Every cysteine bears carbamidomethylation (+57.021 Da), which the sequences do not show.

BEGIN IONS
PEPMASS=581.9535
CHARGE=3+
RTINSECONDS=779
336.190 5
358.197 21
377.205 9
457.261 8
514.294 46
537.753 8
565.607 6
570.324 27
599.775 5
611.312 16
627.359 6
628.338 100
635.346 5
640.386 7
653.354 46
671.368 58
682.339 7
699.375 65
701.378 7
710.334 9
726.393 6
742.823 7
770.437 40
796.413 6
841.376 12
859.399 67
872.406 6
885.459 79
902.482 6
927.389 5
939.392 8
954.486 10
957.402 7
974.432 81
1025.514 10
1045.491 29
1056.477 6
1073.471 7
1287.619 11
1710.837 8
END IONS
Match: KPSGSLTVDCANGVGGPK (90%)
Mods: only the fixed ones
Theoretical neutral mass: 1742.8621 Da
Precursor mass error: -13.4 ppm
Matched intensity: 80%
Source protein: Phosphoacetylglucosamine mutase (PDIGIT_LOCUS13418, A0A9W4UTV1)
Position in protein: 225-242
Organism: Periconia digitata
What each peak is: {"628.338": "y7", "974.432": "y10", "885.459": "b9", "859.399": "y9", "699.375": "y8", "671.368": "b7", "514.294": "y6", "653.354": "b7-H2O", "770.437": "b8", "1045.491": "b10", "570.324": "b6", "611.312": "y7-NH3", "1287.619": "y13", "377.205": "b8-NH3++", "682.339": "y8-NH3", "957.402": "y10-NH3", "1056.477": "y11-NH3", "336.190": "b7++"}

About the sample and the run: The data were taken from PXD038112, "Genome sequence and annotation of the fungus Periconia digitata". Sample source (organism): Periconia digitata. The sample: strain: Y3 (CNCM I-4278); material: mycelium. Proteins were subjected to digestion with trypsin. Note that the instrument was timsTOF Pro.